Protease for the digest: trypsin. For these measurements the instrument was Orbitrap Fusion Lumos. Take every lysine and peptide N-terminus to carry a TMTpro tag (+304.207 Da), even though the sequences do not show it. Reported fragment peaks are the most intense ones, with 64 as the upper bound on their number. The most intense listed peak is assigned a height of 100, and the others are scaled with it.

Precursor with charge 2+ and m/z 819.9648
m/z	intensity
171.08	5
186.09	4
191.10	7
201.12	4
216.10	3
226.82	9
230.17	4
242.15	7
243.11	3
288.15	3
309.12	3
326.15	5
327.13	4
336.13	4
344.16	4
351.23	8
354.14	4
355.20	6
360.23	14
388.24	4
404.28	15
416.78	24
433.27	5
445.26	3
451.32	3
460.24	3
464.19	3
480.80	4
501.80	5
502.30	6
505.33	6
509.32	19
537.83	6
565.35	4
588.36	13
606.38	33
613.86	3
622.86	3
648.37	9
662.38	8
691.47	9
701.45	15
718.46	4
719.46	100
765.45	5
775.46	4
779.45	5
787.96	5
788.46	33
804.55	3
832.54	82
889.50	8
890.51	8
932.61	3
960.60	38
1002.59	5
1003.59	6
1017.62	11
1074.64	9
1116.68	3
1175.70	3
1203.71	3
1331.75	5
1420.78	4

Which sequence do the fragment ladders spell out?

Precursor (2+) at m/z 819.9648: neutral mass 1637.915 Da.

Here is the b series, read from the N-terminus and starting from a proton (1.007):
b1 404.28: +403.27 = V with the terminal +304.21
b2 505.33: +101.05 = T
b3 606.38: +101.05 = T
b4 719.46: +113.08 = L/I
b5 832.54: +113.08 = L/I
b6 960.60: +128.06 = Q
b7 1017.62: +57.02 = G
b8 1074.64: +57.02 = G
b9 1175.70: +101.06 = T
Step from the last b ion to MH+ less water: 445.21 = a gap, not read here

Putting the steps together: VTTLLQGGT[gap 445.21]. This is not a full sequence. Read L as L or I.

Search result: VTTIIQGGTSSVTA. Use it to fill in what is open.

Gap 445.21 -> SSVTA (445.217)
Peptide mass: 1637.916 Da (calculated).

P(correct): 0.99
Matched peaks:
m/z 186.09: internal-QG
m/z 191.10: y2
m/z 201.12: internal-VT
m/z 216.10: internal-GGT
m/z 242.15: internal-IQ
m/z 243.11: internal-QGG
m/z 288.15: internal-SVT
m/z 344.16: internal-QGGT
m/z 404.28: b1
m/z 505.33: b2
m/z 588.36: b3-H2O
m/z 606.38: b3
m/z 691.47: a4
m/z 701.45: b4-H2O
m/z 719.46: b4
m/z 804.55: a5
m/z 832.54: b5
m/z 932.61: a6
m/z 960.60: b6
m/z 1017.62: b7
m/z 1074.64: b8
m/z 1175.70: b9
m/z 1331.75: b11-H2O